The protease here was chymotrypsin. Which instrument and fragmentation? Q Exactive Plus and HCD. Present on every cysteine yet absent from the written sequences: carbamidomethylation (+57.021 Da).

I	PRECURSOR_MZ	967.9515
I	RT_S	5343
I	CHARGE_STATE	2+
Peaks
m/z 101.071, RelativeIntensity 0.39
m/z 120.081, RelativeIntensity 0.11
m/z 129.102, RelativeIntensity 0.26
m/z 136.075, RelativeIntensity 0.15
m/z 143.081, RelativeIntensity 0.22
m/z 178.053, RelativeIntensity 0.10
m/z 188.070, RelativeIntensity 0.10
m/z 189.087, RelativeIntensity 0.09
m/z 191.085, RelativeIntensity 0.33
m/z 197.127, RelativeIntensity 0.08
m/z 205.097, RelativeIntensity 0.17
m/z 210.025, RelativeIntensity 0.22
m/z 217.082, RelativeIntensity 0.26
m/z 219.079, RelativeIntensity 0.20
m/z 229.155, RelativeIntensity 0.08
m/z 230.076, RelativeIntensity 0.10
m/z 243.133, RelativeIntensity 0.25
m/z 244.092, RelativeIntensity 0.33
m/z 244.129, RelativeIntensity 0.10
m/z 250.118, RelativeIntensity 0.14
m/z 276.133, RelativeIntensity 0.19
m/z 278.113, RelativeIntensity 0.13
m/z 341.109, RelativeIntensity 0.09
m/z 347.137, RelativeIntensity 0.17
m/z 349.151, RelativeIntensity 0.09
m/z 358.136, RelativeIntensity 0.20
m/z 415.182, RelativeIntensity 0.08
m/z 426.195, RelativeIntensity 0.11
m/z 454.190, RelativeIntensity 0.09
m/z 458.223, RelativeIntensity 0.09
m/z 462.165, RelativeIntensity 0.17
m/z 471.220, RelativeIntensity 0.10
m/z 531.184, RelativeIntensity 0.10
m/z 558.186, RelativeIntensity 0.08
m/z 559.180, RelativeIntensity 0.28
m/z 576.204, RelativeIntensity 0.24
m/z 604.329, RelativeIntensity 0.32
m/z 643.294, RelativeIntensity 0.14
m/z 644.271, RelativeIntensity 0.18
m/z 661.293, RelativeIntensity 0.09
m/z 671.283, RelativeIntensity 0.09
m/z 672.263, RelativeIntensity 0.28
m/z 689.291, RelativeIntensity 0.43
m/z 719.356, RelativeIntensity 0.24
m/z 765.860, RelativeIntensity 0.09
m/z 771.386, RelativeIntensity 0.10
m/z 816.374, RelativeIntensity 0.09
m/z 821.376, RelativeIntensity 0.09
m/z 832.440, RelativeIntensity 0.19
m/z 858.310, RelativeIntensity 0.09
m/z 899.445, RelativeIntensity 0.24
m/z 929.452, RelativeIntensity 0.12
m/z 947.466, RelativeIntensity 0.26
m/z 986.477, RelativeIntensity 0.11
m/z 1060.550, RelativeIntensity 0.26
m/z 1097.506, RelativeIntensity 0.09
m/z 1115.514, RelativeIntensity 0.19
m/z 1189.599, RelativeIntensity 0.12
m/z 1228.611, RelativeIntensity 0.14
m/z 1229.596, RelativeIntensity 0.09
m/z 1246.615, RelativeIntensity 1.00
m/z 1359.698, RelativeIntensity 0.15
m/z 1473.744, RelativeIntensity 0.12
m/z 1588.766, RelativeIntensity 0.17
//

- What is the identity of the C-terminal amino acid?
  L/I, that is, leucine or isoleucine.

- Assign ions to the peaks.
  604.329 -> y5+; 719.356 -> y6+ +D; 832.440 -> y7+ +L; 947.466 -> y8+ +D; 1060.550 -> y9+ +L; 1189.599 -> y10+ +E; 1246.615 -> y11+ +G; 1359.698 -> y12+ +I; 1473.744 -> y13+ +N; 1588.766 -> y14+ +D; 219.079 -> b2+ +SM; 347.137 -> b3+ +Q; 462.165 -> b4+ +D; 576.204 -> b5+ +N; 689.291 -> b6+ +I; 243.133 -> y2-H2O+; 458.223 -> y4-H2O+; 929.452 -> y8-H2O+; 1228.611 -> y11-H2O+; 1229.596 -> y11-NH3+; 559.180 -> b5-NH3+; 671.283 -> b6-H2O+; 672.263 -> b6-NH3+; 191.085 -> a2+; 661.293 -> a6+; 189.087 -> internal SE-CO; 217.082 -> internal SE; 230.076 -> internal DN; 244.092 -> internal QD; 244.129 -> internal DK; 358.136 -> internal QDN; 415.182 -> internal GELD; 471.220 -> internal QDNI; 101.071 -> Q immonium

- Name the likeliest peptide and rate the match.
  SMQDNIGELDLDKQSEL (0.99)

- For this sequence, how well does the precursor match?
  Error in ppm: -2.8 (calculated m/z 967.9542).

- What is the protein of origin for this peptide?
  KIF-binding protein (KIFBP, Q96EK5), residues 328 to 344.

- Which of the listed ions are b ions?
  b2, b3, b4, b5 and b6.